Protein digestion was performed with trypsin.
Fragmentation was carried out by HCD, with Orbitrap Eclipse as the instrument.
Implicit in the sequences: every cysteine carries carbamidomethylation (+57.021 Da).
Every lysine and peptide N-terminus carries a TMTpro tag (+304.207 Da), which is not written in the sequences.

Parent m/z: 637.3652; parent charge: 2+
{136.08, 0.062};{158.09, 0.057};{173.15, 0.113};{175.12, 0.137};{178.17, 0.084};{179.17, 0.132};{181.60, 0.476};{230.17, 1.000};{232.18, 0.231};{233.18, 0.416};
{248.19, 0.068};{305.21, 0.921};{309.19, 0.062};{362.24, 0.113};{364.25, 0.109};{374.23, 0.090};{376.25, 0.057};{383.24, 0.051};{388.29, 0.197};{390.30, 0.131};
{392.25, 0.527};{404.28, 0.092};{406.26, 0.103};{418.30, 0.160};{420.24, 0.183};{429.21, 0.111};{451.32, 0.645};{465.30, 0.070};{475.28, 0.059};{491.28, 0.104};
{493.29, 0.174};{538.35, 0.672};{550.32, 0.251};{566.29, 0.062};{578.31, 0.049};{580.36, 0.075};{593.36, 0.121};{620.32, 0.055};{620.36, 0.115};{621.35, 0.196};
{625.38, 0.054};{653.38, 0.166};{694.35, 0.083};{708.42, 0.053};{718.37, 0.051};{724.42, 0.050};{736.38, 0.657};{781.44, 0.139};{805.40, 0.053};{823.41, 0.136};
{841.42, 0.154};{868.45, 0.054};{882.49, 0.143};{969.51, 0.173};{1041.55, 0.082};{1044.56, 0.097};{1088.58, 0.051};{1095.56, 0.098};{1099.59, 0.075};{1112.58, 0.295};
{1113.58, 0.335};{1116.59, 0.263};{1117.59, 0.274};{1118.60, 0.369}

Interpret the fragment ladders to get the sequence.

From precursor m/z 637.3652 and charge 2+, the neutral mass comes to 1272.716 Da.

Series: y; read from: C-terminus; start: water plus a proton (19.018):
y1 451.32: +432.30 = K(+304.21)
y2 538.35: +87.03 = S
y3 653.38: +115.03 = D
y4 724.42: +71.04 = A
y5 781.44: +57.02 = G
y6 882.49: +101.05 = T
MH+ - last y ion: 391.23 = S with the terminal +304.21

b ladder from the N-terminus, baseline proton = 1.007:
b1 392.25: +391.24 = S with the terminal +304.21
b2 493.29: +101.04 = T
b3 550.32: +57.03 = G
b4 621.35: +71.03 = A
b5 736.38: +115.03 = D
b6 823.41: +87.03 = S
Remainder from the last b ion to MH+ minus water: 432.30 = K(+304.21)

It matches STGADSK, which is 1272.717 Da by calculation.

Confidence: 0.99
Peaks accounted for:
intact tag	305.21
a1+	364.25
b1+	392.25
y1+	451.32
a2+	465.30
b2-H2O+	475.28
b2+	493.29
y2+	538.35
b3+	550.32
a4+	593.36
b4+	621.35
y3+	653.38
b5-H2O+	718.37
y4+	724.42
b5+	736.38
y5+	781.44
b6-H2O+	805.40
b6+	823.41
y6+	882.49